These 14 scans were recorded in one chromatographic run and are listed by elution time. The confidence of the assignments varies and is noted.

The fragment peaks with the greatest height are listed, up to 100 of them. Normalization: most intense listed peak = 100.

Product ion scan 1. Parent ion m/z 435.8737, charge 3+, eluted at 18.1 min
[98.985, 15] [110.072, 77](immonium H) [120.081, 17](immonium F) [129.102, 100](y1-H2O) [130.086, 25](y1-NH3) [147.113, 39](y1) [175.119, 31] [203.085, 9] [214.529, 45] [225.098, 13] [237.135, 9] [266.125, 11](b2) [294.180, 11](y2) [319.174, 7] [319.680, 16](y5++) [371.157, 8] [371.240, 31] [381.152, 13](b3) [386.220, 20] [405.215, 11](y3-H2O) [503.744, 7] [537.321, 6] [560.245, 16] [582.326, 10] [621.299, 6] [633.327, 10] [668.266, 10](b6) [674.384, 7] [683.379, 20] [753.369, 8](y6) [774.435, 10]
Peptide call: HQDATDSKEFK
Assignment confidence: confident

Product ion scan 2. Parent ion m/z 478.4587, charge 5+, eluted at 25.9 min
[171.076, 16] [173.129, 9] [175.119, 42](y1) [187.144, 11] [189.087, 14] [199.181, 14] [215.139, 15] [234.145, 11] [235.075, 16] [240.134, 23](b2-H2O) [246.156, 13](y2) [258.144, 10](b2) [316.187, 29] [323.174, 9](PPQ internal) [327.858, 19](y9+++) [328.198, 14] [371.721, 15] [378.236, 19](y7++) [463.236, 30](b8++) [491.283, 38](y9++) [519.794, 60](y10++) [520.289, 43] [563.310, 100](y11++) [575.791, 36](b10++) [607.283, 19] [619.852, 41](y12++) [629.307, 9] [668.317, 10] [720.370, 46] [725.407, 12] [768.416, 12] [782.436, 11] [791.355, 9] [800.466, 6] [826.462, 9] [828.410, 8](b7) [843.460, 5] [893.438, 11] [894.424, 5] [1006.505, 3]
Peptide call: KEPSKEEPPQLSGPEAGRKPAR
Assignment confidence: probable

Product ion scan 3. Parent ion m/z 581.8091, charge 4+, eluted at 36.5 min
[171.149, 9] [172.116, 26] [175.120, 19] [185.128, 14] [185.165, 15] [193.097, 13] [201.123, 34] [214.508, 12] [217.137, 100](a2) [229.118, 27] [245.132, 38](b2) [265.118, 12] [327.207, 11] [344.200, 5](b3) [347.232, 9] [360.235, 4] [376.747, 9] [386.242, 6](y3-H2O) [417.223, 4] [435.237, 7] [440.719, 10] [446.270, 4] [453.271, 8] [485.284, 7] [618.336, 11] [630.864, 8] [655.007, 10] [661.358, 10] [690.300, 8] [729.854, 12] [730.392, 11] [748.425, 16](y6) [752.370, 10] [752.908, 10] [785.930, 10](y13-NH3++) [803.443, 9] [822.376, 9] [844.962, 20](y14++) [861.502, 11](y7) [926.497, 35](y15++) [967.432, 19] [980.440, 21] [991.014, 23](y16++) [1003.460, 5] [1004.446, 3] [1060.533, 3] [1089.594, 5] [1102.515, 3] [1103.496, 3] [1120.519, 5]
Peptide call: MLVEYTQNQKEVLSEKEKK
Assignment confidence: probable

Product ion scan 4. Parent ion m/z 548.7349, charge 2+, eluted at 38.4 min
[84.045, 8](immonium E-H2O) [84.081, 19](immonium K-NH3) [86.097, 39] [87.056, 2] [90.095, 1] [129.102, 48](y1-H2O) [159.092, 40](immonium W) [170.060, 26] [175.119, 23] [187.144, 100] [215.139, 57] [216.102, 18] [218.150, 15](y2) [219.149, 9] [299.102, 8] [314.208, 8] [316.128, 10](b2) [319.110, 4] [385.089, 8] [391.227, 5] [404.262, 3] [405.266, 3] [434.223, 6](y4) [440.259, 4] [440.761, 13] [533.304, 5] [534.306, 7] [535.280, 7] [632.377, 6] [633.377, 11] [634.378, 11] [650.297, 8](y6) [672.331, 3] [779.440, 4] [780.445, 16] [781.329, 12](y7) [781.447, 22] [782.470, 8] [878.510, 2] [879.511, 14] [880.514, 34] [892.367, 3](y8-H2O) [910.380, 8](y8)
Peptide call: WEMDTSEAK
Assignment confidence: confident

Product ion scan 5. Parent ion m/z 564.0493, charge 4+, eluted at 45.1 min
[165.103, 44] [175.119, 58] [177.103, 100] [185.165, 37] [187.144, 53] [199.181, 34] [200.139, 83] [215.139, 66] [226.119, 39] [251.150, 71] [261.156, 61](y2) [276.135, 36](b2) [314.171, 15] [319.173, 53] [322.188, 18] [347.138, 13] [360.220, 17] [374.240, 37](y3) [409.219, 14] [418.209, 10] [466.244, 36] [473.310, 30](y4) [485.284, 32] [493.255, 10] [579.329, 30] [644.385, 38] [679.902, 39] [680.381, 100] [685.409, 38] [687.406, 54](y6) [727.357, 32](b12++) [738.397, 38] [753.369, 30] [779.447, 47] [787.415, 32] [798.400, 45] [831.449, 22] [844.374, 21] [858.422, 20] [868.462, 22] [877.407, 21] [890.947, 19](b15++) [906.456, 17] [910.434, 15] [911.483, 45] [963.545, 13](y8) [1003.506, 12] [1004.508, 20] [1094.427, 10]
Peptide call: FQKGEGKEEEKYIDVVINK
Assignment confidence: probable

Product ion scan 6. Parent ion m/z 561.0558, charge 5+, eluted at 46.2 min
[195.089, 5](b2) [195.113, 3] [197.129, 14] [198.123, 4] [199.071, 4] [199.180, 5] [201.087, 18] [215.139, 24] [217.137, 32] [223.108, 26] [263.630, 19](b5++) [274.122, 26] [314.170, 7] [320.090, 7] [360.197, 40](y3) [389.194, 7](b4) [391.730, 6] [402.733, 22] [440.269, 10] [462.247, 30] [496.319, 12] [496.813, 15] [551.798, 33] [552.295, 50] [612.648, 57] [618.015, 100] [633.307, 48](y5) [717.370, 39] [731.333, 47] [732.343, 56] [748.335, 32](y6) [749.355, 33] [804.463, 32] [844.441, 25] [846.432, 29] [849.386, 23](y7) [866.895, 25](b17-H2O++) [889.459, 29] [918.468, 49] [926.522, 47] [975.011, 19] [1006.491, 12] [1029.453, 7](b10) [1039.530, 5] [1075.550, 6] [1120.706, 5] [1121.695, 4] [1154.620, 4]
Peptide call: HGPPHAMETAPHLGSETMATDSWGQR
Assignment confidence: probable

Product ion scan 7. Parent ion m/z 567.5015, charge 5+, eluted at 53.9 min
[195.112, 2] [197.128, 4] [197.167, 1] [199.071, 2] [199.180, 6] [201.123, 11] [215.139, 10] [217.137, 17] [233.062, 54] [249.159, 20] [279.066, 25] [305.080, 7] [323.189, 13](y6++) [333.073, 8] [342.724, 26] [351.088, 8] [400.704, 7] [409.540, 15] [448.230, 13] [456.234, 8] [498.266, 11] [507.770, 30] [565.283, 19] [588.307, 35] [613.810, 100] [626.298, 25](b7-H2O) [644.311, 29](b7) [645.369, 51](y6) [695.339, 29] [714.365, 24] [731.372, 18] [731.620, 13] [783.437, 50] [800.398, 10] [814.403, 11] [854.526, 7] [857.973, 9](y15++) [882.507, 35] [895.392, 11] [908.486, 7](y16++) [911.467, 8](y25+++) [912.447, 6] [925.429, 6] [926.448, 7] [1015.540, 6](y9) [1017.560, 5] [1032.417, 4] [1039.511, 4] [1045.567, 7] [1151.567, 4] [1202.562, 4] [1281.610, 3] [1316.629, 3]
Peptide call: TRGGGQSVQFTDIETLKQELPTGSRK
Assignment confidence: possible

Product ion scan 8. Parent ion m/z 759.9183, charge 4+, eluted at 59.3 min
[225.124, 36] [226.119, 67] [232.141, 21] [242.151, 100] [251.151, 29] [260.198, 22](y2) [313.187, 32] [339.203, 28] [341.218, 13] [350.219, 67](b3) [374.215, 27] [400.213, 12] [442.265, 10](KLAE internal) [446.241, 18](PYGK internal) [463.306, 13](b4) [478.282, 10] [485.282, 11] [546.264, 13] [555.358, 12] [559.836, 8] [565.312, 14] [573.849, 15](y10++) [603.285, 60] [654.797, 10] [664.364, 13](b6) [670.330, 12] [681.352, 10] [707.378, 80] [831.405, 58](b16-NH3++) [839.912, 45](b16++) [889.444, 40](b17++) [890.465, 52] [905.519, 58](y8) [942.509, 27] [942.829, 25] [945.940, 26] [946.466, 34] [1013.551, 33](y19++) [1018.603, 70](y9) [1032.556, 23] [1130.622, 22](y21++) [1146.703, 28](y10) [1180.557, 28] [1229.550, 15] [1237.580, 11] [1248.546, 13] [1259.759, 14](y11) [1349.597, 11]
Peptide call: VIHLSNLPHSGYSDSAVLKLAEPYGKIK
Assignment confidence: probable

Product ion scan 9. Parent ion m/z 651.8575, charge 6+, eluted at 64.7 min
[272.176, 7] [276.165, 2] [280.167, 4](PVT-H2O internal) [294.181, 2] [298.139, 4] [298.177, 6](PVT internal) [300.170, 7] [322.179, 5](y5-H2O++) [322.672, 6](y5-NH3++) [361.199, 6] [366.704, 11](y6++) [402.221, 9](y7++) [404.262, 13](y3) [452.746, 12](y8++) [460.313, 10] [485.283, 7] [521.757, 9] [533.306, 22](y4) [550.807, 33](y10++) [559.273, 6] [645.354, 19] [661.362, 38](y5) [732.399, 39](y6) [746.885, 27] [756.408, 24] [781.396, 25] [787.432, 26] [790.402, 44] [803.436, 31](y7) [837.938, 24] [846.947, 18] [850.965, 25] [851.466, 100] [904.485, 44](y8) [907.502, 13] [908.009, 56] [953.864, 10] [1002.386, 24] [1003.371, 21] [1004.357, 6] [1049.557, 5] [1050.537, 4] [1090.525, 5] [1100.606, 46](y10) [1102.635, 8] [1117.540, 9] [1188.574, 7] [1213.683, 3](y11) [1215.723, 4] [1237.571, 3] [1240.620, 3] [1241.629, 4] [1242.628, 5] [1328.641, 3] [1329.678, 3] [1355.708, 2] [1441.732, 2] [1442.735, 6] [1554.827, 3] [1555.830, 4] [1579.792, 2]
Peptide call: LQEQEHAVLDSVELHLRVPLEKEIPVTAAQETRK
Assignment confidence: possible

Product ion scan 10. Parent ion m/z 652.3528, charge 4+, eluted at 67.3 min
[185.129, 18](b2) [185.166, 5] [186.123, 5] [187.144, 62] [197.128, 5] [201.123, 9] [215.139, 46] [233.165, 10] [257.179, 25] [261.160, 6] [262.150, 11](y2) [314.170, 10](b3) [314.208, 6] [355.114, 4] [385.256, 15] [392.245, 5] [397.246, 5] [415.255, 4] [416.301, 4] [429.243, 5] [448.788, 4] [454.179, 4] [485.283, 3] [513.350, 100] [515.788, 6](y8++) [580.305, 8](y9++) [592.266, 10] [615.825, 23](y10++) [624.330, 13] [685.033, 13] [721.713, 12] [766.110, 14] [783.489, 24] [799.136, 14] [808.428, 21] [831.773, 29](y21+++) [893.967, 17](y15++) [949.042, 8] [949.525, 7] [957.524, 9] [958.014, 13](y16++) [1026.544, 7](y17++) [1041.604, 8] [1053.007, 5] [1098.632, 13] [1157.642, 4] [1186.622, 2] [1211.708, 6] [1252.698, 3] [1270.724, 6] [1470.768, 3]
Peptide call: IAELQHKLENSLAELEQLRESR
Assignment confidence: probable
Probable co-eluting peptide: TLVTLGKEDLSIKISDLGGGVPLRK, 4+, precursor 653.14. Ions: 215.139 -> b2, 314.208 -> b3, 415.255 -> b4, 513.350 -> y4, 957.524 -> b9, 1098.632 -> y11, 1157.642 -> b11, 1211.708 -> y12, 1270.724 -> b12

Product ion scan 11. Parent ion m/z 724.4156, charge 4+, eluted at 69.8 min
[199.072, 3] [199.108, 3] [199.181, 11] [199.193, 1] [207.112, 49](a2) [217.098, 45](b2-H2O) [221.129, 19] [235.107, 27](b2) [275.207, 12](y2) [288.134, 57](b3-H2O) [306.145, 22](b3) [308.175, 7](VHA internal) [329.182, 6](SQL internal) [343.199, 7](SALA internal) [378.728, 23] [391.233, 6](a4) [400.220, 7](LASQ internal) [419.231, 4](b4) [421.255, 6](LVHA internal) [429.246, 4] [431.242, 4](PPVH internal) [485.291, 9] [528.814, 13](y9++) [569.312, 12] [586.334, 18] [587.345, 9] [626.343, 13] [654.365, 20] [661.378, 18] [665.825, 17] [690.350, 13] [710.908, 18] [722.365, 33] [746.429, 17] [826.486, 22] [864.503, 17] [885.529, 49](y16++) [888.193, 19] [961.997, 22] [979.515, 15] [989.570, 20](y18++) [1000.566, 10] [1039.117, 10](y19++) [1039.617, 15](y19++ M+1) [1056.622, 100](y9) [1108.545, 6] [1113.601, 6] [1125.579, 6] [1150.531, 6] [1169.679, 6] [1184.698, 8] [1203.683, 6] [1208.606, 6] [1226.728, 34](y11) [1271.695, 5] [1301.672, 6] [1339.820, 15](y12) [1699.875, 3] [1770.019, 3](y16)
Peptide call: FSALASQLVHAPPVHLGIPSLHSFIKK
Assignment confidence: probable

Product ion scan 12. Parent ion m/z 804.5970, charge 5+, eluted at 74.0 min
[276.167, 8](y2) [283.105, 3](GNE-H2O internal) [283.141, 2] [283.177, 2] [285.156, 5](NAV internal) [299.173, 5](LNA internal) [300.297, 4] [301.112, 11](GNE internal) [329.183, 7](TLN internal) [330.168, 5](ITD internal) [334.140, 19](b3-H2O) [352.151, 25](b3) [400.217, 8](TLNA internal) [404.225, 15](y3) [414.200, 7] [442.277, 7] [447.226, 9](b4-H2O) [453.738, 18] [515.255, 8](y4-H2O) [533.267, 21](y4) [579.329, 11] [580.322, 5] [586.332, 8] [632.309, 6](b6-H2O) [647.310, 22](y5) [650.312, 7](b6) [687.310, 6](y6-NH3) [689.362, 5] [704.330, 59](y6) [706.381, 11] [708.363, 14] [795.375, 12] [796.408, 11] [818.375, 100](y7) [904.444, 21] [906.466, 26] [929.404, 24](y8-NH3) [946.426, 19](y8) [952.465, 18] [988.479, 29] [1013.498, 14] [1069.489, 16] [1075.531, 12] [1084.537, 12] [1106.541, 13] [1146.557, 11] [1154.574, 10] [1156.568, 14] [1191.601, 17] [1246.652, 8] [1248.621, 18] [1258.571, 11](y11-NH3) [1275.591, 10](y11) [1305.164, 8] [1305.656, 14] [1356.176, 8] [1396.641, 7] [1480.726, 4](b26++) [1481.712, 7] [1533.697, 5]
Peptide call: SYTLNAVSFHFLGEQKEDVQHSIITDLQNGNEQTR
Assignment confidence: probable

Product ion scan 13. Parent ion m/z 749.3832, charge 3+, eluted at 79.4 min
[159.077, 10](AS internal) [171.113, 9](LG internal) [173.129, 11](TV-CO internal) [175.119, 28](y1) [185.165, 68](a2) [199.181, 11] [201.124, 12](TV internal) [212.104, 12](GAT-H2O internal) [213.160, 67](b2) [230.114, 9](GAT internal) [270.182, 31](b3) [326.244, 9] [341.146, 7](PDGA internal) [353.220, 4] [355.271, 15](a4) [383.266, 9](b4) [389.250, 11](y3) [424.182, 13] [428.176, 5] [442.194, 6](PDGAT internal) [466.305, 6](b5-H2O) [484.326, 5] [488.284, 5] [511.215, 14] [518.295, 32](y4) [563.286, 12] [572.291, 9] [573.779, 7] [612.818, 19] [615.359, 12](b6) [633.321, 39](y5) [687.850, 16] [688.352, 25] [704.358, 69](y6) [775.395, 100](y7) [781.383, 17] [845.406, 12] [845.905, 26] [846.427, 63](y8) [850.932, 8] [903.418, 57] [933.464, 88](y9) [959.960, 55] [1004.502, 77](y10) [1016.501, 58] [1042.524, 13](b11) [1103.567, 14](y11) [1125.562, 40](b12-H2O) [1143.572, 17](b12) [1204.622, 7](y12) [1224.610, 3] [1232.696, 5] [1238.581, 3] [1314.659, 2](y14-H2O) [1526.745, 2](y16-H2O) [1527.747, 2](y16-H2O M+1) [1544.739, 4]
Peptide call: VLGLTMSPDGATVASAAADETLR
Assignment confidence: confident

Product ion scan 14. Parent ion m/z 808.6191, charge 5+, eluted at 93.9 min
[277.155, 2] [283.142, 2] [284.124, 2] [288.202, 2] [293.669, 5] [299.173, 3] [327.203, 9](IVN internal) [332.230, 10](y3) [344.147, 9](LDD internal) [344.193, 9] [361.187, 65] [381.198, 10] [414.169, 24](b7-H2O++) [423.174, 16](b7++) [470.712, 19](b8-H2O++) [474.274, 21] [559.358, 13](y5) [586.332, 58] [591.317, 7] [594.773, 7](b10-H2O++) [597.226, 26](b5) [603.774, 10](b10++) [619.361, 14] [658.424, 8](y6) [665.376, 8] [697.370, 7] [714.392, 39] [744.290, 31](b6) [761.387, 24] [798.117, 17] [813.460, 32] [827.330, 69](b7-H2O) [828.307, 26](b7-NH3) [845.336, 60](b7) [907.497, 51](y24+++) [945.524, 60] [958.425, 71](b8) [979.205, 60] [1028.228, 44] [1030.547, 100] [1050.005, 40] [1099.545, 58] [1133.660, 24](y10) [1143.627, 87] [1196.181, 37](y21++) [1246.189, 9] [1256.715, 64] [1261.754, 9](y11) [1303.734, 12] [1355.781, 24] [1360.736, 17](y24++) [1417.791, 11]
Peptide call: HNTEDFTLFTLDDVDAAFDKIQQLKFSQIVNLKGK
Assignment confidence: probable

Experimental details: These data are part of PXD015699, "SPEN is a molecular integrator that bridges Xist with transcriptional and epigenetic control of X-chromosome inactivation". The sample under study is from Mus musculus. Proteins were proteolysed with trypsin. Instrument: Q Exactive HF-X, HCD.